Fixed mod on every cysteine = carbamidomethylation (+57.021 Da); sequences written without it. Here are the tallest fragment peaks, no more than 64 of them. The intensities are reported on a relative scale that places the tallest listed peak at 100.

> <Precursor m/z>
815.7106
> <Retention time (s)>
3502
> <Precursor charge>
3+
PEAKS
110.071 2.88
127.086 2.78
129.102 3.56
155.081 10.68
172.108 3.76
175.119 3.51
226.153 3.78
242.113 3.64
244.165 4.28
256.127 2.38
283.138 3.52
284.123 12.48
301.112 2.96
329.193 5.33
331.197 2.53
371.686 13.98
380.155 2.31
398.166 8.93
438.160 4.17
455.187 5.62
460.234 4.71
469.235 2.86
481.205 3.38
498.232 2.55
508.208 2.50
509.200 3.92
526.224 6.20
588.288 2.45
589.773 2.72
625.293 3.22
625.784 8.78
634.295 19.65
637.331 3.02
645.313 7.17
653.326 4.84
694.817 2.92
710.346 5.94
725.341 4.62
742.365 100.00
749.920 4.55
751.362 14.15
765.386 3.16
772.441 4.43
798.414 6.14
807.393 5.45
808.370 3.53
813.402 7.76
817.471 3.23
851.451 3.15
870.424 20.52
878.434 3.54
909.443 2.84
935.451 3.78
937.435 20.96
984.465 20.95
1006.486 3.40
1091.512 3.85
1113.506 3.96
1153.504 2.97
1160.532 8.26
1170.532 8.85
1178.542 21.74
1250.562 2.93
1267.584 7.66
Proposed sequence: GDAGPAGPKGEPGSPGENGAPGQMGPR
ID confidence: 98%
Mods: none
Molecular formula: C100H157N33O37S
Precursor mass error: -1.6 ppm
Share of listed intensity explained: 77%
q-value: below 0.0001
From protein: Collagen alpha-1(I) chain (Col1a1, P11087)
Neutral mass: 2444.110 Da
Labelled peaks:
742.365 y7
1178.542 b14
937.435 b11
984.465 y10
870.424 y9
634.295 y13++
371.686 y7++
284.123 internal-GEP
155.081 internal-GP
398.166 b5
1170.532 y12
625.784 y13-NH3++
1160.532 b14-H2O
813.402 y8
1267.584 y13
645.313 y6
526.224 b7
455.187 internal-PGENG
329.193 y3
460.234 y4
725.341 y7-NH3
1113.506 y11
1091.512 b13
226.153 internal-PK
242.113 internal-PGS
283.138 internal-PGQ
175.119 y1
625.293 y13-H2O++
1153.504 y12-NH3
301.112 b4
1250.562 y13-NH3
909.443 a11
127.086 internal-GP-CO
589.773 b14++
498.232 a7
588.288 y5
380.155 b5-H2O

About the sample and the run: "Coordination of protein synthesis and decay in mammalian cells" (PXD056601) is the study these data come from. Taxonomy: Mus musculus. The protease used was trypsin. For these measurements the instrument was Orbitrap Exploris 480 and fragmentation was done by HCD.